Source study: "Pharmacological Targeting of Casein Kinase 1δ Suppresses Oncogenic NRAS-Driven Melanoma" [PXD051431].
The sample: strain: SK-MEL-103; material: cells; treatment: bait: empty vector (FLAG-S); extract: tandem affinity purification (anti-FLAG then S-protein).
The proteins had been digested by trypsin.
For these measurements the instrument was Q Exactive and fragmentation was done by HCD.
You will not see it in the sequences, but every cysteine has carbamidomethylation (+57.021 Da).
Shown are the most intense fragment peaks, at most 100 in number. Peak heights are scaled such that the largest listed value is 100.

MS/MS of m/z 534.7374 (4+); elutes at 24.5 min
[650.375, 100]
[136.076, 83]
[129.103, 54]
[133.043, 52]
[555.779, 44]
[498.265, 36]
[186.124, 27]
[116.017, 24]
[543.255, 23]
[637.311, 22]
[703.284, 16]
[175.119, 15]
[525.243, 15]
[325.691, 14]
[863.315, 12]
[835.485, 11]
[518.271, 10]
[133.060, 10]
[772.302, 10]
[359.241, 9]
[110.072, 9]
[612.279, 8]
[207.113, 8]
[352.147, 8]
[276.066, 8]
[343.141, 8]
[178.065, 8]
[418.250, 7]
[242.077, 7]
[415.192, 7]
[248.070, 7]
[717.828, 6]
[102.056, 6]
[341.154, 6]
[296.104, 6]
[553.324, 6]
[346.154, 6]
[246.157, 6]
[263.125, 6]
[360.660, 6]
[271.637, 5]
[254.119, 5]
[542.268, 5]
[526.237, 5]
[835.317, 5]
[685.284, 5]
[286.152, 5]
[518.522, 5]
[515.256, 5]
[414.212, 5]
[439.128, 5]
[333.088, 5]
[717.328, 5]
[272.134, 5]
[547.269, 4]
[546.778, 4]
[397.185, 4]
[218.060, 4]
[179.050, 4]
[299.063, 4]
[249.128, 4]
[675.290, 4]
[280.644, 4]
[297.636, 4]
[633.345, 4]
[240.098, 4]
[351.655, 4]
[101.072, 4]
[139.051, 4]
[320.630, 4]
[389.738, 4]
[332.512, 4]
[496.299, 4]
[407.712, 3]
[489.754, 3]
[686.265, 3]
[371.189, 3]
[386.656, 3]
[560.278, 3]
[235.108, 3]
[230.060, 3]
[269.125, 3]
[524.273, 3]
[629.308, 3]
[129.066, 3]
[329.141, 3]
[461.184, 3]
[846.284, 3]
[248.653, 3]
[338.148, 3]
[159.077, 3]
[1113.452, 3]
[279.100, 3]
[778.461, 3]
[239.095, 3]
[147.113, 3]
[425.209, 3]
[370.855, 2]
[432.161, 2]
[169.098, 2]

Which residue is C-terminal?
Arginine, i.e. R.

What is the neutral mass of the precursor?
Neutral mass: 2134.920 Da; formula: (m/z − 1.00728) × 4.

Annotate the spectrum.
ion	m/z
y(1) +R	175.119
y(2) +A	246.157
y(3) +L	359.241
y(4) +H	496.299
y(4)²⁺	248.653
y(5) +G	553.324
y(6) +P	650.375
y(6)²⁺	325.691
y(7)²⁺ +K	389.738
y(8) +G	835.485
y(8)²⁺	418.250
y(9)²⁺ +C	498.265
y(9)³⁺	332.512
y(10)²⁺ +N(deam)	555.779
y(10)³⁺	370.855
y(11)²⁺ +Y	637.311
y(11)³⁺	425.209
y(12)²⁺ +C	717.328
b(2) +ER	286.152
b(3) +E	415.192
b(4) +Q	543.255
b(4)²⁺	272.134
b(5) +C	703.284
b(5)²⁺	352.147
b(6) +C	863.315
b(6)²⁺	432.161
y(6)-NH3	633.345
y(9)-NH3²⁺	489.754
y(10)-NH3²⁺	547.269
b(2)-NH3	269.125
b(3)-H2O	397.185
b(4)-H2O	525.243
b(4)-H2O²⁺	263.125
b(5)-NH3	686.265
b(5)-H2O²⁺	343.141
b(6)-NH3	846.284
a(1)	102.056
a(4)	515.256
a(5)	675.290
a(6)	835.317
internal GK	186.124
internal CG	218.060
internal N(deam)C-CO	248.070
internal N(deam)C	276.066
internal YN(deam)	279.100
internal N(deam)CG	333.088
internal CGK	346.154
internal REQ	414.212
internal CYN(deam)	439.128
internal N(deam)CGK	461.184
imm(Q)	101.072
imm(H)	110.072
imm(C(cam))	133.043
imm(Y)	136.076
y(10)³⁺ isotope	371.189
y(12)²⁺ isotope	717.828

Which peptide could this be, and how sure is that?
{"EREQCCYN(deam)CGKPGHLAR": "99%"}

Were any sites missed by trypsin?
missed=1; after R2.

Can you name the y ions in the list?
y1, y2, y3, y4, y5, y6, y7, y8, y9, y10, y11 and y12.

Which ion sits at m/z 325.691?
At m/z 325.691 the ion is y(6)²⁺, which denotes the last 6 residues (PGHLAR), charge 2+.